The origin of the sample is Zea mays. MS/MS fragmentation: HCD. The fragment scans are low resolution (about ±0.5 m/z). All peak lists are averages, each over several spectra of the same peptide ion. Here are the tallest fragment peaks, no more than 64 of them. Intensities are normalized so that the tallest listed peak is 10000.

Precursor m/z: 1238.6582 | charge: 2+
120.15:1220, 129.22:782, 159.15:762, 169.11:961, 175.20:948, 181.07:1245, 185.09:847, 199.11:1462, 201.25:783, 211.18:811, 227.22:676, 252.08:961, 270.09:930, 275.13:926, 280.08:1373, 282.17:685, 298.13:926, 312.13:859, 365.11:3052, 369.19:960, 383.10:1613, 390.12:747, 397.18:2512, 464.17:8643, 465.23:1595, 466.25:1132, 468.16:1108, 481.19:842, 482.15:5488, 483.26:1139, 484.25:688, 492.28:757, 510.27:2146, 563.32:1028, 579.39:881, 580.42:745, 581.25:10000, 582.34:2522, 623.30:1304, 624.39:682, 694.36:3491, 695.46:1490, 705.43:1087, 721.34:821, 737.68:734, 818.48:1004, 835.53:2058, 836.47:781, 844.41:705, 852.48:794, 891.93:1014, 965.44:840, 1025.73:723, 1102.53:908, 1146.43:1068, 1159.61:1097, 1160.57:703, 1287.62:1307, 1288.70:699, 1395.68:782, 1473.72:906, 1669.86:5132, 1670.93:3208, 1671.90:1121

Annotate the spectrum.
immonium W = 159.15 | b2 = 185.09 | y3 = 275.13 | b3 = 282.17 | b4-H2O = 365.11 | b4 = 383.10 | y4 = 390.12 | b5-H2O = 464.17 | b5-H2O iso1 = 465.23 | b5 = 482.15 | b5 iso1 = 483.26 | b6-H2O = 563.32 | b6 = 581.25 | b6 iso1 = 582.34 | b7 = 694.36 | b7 iso1 = 695.46 | y7 = 721.34 | y16^2 = 835.53 | y8 = 852.48 | y17^2 = 891.93 | y9 = 965.44 | y10 = 1102.53 | y11 = 1159.61 | y11 iso1 = 1160.57 | y13 = 1287.62 | y13 iso1 = 1288.70 | y14 = 1473.72 | y16 = 1669.86 | y16 iso1 = 1670.93

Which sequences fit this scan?
[Acetyl]-AAPTVVLLPVWGAGHLMSMLDAGK [99%]